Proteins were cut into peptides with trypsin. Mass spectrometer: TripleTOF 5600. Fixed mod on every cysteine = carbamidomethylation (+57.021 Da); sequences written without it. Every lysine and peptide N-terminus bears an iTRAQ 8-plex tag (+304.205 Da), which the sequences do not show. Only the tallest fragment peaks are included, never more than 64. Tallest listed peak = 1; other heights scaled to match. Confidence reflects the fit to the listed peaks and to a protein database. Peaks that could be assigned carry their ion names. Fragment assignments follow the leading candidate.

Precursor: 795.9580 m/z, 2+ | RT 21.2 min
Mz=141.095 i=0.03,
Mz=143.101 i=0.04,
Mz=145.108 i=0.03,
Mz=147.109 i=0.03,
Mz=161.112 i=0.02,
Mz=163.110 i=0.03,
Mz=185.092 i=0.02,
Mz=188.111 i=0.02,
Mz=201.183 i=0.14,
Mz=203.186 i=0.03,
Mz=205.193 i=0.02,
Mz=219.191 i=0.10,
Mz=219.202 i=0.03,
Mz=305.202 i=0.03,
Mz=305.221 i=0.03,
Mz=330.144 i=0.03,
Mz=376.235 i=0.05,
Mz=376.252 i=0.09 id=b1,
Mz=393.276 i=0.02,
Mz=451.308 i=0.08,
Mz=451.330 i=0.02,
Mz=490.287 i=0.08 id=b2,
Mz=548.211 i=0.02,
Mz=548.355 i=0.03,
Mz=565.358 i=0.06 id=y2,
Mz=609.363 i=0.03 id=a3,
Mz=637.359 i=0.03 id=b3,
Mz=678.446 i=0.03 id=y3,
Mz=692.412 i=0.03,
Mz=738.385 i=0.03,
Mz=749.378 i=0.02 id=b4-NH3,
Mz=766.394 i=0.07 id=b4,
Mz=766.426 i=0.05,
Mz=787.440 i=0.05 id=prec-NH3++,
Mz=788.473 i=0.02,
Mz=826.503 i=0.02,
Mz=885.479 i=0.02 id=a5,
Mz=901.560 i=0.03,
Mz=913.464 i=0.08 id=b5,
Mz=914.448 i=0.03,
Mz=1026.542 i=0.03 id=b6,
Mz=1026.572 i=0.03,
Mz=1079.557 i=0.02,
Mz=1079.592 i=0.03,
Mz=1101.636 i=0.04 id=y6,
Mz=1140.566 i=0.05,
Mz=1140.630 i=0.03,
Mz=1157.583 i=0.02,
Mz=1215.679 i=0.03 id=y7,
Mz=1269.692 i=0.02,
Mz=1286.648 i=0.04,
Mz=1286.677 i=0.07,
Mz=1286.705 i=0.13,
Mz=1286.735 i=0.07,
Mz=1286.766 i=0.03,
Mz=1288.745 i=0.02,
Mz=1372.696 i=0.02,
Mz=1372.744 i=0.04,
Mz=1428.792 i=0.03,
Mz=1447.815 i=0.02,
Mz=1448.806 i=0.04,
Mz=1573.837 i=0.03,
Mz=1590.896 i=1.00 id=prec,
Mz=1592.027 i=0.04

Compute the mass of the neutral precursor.
1589.901 Da = 2 × (m/z − 1.00728).

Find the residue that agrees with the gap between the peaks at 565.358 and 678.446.
The gap equals 113.088 and corresponds to leucine or isoleucine (L/I), which has a residue mass of 113.084.

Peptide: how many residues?
Number of residues: 8.

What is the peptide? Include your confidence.
ANFEFINK - very strong